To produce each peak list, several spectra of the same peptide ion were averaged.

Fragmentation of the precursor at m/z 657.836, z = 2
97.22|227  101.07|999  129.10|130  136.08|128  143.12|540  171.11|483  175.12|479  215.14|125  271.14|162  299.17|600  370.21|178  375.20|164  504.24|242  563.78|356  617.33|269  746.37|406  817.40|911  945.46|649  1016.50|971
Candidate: VAQAQAEIEAER - high
Mods: none
Monoisotopic mass: 1313.6575 Da
Matched intensity: 92%
Bonds covered: 9 of 11
Source protein: ATP synthase subunit b (atpF, P0ABA0)
Residues: 102-113
Protein's organism: Escherichia coli
Order not shown by the fragments: V1-A2, A10-E11
Identified fragments: y1 175.12, y3 375.20, y4 504.24, y5 617.33, y6 746.37, y7 817.40, y8 945.46, y9 1016.50, b2 171.11, b3 299.17, b4 370.21, y10-18^2+ 563.78, a2 143.12, internal-AQA 271.14, Imm-Q 101.07

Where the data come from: Material from Escherichia coli was analysed. Frag. method: HCD.